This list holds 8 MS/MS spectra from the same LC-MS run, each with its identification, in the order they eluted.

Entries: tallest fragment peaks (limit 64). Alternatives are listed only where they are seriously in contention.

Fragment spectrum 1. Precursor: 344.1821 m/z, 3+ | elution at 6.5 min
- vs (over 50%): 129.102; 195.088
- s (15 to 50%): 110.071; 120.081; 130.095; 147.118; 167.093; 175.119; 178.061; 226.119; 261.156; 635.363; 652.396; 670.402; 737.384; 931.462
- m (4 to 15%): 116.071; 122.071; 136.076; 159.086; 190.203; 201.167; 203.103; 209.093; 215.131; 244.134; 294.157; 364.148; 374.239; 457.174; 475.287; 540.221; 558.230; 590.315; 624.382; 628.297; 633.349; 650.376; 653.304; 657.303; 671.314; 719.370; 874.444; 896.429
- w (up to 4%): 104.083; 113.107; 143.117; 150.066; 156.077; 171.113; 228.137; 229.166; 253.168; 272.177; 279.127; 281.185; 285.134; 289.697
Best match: VGHFDTLNK (very strong, 99%)
Annotated peaks: 129.102 a2 | 195.088 int GH | 110.071 imm H | 737.384 y6 | 931.462 y8 | 261.156 y2 | 120.081 imm F | 167.093 int GH-CO | 590.315 y5 | 475.287 y4 | 374.239 y3 | 874.444 y7 | 294.157 b3 | 364.148 int FDT | 719.370 y6-H2O | 657.303 b6 | 285.134 int HF

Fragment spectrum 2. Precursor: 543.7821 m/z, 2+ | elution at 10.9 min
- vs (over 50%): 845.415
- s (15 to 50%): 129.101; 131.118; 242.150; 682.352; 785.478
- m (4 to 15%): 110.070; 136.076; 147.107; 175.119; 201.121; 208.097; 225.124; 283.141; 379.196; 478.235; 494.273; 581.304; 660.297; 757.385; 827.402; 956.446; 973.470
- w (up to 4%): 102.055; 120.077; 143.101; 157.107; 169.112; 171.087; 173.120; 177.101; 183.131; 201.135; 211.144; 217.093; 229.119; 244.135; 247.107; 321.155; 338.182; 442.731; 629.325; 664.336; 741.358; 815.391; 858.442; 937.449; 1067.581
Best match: LQYTSGVYR (very strong, 99%)
Annotated peaks: 845.415 y7 | 682.352 y6 | 242.150 b2 | 581.304 y5 | 956.446 y8-NH3 | 225.124 b2-NH3 | 478.235 y8-H2O(2+) | 494.273 y4 | 827.402 y7-H2O | 175.119 y1 | 973.470 y8 | 136.076 imm Y | 321.155 y2-NH3 | 157.107 y1-H2O | 338.182 y2 | 664.336 y6-H2O

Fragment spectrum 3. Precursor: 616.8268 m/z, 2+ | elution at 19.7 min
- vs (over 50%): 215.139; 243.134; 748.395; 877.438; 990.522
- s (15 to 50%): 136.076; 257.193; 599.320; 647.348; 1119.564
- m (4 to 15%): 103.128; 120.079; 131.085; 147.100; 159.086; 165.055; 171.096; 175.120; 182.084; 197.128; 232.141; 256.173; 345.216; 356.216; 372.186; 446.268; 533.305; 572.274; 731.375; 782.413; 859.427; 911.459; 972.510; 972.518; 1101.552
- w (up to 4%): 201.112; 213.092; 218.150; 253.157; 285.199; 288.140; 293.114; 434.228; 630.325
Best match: IELETNSTLGR (very strong, 99%)
Annotated peaks: 990.522 y9 | 243.134 b2 | 748.395 y7 | 877.438 y8 | 215.139 a2 | 1119.564 y10 | 647.348 y6 | 533.305 y5 | 859.427 y8-H2O | 175.120 y1 | 1101.552 y10-H2O | 972.510 y9-H2O | 232.141 y2 | 446.268 y4 | 356.216 b3 | 731.375 y7-NH3 | 630.325 y6-NH3

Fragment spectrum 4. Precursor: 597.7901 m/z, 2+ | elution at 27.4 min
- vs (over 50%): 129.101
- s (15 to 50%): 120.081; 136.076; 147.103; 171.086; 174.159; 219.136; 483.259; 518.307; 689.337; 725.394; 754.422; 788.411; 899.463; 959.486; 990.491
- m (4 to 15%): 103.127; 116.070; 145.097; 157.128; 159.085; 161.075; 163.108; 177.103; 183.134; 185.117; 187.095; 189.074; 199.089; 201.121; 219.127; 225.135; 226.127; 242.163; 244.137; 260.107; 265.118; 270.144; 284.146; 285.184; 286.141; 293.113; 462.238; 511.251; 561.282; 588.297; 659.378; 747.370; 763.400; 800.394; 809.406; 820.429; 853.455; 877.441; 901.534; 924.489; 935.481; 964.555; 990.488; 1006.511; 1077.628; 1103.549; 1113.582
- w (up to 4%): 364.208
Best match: GMAFVTFHER (strong, 90%)
Annotated peaks: 120.081 imm F | 689.337 y5 | 788.411 y6 | 935.481 y7 | 189.074 b2 | 588.297 y4 | 1006.511 y8 | 260.107 b3 | 161.075 a2

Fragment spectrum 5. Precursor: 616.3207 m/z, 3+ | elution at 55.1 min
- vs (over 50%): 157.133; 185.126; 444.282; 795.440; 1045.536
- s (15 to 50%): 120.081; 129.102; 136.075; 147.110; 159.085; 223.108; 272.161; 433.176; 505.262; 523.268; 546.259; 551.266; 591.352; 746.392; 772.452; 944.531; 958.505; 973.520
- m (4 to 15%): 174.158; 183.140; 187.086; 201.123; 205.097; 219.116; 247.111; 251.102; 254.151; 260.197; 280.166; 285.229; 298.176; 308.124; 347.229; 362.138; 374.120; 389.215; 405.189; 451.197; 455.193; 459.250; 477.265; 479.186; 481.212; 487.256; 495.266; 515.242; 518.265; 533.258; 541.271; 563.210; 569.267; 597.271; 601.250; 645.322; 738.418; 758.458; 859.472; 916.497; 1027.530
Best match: M[Oxidation]VDAIVASAGGIEEDIIK (very strong, 99%)
Annotated peaks: 129.102 y1-H2O | 746.392 y6 | 546.259 b5 | 973.520 y9 | 433.176 b4 | 147.110 y1 | 916.497 y8 | 260.197 y2 | 645.322 b6 | 487.256 y9(2+) | 518.265 a5 | 362.138 b3 | 219.116 a2 | 247.111 b2 | 859.472 y7 | 1027.530 y10-NH3

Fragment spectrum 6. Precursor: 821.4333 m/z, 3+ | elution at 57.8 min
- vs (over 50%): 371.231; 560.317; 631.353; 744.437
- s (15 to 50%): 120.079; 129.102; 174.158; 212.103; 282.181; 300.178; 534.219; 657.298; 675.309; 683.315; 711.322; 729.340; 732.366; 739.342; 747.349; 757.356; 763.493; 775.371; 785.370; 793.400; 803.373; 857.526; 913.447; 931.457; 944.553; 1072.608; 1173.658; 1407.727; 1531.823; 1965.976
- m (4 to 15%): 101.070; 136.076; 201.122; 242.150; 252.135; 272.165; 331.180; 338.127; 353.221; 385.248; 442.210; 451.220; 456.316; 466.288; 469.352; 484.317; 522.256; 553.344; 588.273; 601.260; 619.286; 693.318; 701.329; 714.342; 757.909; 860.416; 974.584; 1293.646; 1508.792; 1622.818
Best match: LQEM[Oxidation]TIQAPGGFTQSIIAGTLNR (strong, 90%)
Annotated peaks: 744.437 y7 | 631.353 y6 | 560.317 y5 | 944.553 y9 | 1531.823 y15 | 931.457 b8 | 857.526 y8 | 1072.608 y10 | 120.079 imm F | 1173.658 y11 | 913.447 b8-H2O | 732.366 b6 | 212.103 int PGG | 385.248 int SIIA | 601.260 b5-H2O | 714.342 b6-H2O | 860.416 b7 | 242.150 b2 | 757.909 y15-NH3(2+) | 101.070 imm Q

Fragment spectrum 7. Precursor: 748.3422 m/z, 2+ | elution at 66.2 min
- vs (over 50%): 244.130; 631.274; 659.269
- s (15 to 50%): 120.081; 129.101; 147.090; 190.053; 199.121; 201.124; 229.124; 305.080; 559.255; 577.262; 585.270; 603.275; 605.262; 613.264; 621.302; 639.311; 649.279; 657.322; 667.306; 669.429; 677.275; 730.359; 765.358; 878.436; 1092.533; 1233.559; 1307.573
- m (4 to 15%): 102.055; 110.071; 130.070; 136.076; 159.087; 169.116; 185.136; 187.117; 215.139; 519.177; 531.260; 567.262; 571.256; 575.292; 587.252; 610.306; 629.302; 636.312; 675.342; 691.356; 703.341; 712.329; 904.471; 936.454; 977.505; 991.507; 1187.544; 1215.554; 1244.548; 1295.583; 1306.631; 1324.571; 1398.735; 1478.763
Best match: [Acetyl]-M[Oxidation]DVDVLEEFANR (very strong, 99%)
Annotated peaks: 1092.533 y9 | 878.436 y7 | 190.053 b1 | 120.081 imm F | 305.080 b2 | 765.358 y6 | 977.505 y8 | 636.312 y5 | 519.177 b4 | 1306.631 y11 | 102.055 imm E

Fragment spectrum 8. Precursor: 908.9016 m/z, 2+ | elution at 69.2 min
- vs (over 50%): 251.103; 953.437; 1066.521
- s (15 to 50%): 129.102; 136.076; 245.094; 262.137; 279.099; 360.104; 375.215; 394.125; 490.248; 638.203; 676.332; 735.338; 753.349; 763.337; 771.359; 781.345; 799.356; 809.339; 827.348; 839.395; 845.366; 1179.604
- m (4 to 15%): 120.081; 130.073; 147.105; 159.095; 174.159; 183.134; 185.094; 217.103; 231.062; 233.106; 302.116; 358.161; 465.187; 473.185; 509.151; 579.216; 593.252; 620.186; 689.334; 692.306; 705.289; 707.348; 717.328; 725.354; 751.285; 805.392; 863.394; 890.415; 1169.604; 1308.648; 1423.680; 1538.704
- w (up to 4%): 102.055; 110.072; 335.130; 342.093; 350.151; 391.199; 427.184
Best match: DYDDELLNYWDIDK (very strong, 99%)
Annotated peaks: 251.103 a2 | 953.437 y7 | 1066.521 y8 | 676.332 y5 | 1179.604 y9 | 490.248 y4 | 839.395 y6 | 279.099 b2 | 262.137 y2 | 638.203 b5 | 360.104 int DDE | 394.125 b3 | 136.076 imm Y | 129.102 y1-H2O | 509.151 b4 | 751.285 b6 | 1538.704 y12 | 1308.648 y10 | 473.185 int DDEL | 1423.680 y11 | 579.216 int NYWD | 231.062 int DD | 159.095 imm W | 358.161 int DEL | 620.186 b5-H2O | 302.116 int WD | 102.055 imm E | 391.199 int LNY | 342.093 int DDE-H2O | 350.151 int YW

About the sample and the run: The protein sample was treated with trypsin for digestion.